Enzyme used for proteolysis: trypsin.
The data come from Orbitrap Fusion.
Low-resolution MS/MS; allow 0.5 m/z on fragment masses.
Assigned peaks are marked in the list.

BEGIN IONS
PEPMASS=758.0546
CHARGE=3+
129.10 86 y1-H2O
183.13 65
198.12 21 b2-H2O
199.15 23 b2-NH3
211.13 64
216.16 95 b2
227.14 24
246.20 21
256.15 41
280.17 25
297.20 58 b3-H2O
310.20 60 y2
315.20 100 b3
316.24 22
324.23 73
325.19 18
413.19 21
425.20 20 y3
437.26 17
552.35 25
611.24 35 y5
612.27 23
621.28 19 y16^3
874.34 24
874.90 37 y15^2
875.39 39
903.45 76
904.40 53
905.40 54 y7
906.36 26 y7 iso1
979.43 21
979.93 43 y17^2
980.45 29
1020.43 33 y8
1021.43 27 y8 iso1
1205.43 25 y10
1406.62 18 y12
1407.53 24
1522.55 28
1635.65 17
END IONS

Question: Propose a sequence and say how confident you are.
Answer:
1) SKVPILLDSNGKDFFGEDYK (99%)

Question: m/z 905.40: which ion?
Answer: The peak at m/z 905.40 belongs to y7, i.e. the last 7 residues (FFGEDYK), charge 1+.

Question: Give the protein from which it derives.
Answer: Transketolase-like (Tery_0721, Q118C1), residues 486 to 505.

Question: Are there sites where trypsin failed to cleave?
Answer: After K2 and K12; 2 in total.

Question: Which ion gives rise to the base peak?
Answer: m/z 315.20 = b3; the first 3 residues (SKV), charge 1+.